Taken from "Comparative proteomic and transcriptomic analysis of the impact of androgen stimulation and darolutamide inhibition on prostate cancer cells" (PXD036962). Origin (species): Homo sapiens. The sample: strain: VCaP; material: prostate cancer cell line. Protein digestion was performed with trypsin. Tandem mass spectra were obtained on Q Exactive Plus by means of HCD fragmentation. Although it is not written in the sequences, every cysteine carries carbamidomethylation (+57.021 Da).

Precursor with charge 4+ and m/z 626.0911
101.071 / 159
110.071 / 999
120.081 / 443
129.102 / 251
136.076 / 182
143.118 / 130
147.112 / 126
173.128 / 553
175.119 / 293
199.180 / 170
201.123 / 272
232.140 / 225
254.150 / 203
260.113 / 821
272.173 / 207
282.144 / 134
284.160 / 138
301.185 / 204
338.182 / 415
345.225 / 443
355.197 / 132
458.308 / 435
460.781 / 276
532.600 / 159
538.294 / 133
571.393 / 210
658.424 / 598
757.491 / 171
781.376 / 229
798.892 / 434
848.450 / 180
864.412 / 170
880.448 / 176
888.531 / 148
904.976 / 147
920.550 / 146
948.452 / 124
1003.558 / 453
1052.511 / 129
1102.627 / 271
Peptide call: QGIASVHLAAQEGHVDMVSLLLGR - high, 99%
Modifications: none
Elemental formula: C108H181N33O33S
Calculated monoisotopic mass: 2500.3220 Da
Share of listed intensity explained: 60%
Bonds covered: 11 of 23
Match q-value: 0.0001
Source protein: Ankyrin-3 (ANK3, Q12955)
Position in protein: 663-686
Peak identities:
ion	m/z
a1	101.071
Imm-H	110.071
int SL-CO	173.128
y1	175.119
int SL	201.123
y2	232.140
b3-NH3	282.144
b7-H2O++	338.182
y3	345.225
y4	458.308
b6-H2O	538.294
y5	571.393
y6	658.424
y7	757.491
b16-NH3++	798.892
y16++	848.450
b17-NH3++	864.412
y8	888.531
y9	1003.558
y10	1102.627